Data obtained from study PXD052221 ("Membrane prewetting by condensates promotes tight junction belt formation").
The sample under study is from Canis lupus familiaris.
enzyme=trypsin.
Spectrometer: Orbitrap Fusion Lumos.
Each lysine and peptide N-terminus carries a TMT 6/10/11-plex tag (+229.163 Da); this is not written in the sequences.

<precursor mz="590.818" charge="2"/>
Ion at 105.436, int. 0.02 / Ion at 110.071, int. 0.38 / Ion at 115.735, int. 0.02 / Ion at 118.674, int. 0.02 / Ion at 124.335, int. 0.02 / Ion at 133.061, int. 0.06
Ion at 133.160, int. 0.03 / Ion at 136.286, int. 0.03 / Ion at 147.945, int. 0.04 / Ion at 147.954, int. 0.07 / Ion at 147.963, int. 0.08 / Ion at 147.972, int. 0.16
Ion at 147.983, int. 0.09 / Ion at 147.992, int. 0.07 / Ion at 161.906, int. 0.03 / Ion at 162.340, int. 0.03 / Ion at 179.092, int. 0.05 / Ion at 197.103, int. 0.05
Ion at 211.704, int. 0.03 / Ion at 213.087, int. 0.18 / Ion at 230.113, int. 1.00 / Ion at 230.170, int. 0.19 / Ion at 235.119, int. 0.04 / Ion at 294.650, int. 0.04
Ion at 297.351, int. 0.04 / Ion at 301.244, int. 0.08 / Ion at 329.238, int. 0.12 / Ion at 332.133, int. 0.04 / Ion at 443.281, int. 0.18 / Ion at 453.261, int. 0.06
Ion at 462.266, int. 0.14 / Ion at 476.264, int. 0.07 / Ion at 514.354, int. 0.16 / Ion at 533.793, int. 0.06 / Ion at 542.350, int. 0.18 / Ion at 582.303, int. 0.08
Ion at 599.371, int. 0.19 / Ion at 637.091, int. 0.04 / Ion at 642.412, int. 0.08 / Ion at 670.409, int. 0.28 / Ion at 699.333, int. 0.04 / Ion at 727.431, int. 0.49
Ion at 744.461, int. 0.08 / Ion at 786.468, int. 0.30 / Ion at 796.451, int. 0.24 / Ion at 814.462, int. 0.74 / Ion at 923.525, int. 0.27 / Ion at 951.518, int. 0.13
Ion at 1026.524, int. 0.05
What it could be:
1. VNVGAGSHPN	high, 99%
Modifications: only the fixed ones
Elemental formula: C47[13C]4H82N15[15N]O16
Share of listed intensity explained: 79%
Measured neutral mass: 1179.621 Da
Order not fixed by the main ion series: none
Marked peaks: y2+ at 230.113, b7+ at 814.462, b6+ at 727.431, immonium H at 110.071, a7+ at 786.468, b5+ at 670.409, a8+ at 923.525, b7-H2O+ at 796.451, intact tag at 230.170, b4+ at 599.371, y2-NH3+ at 213.087, b3+ at 542.350, b2+ at 443.281, a3+ at 514.354, b8+ at 951.518, b1+ at 329.238, a1+ at 301.244, precursor-NH3++ at 582.303, a5+ at 642.412, b8++ at 476.264, y1+ at 133.061, internal-HP at 235.119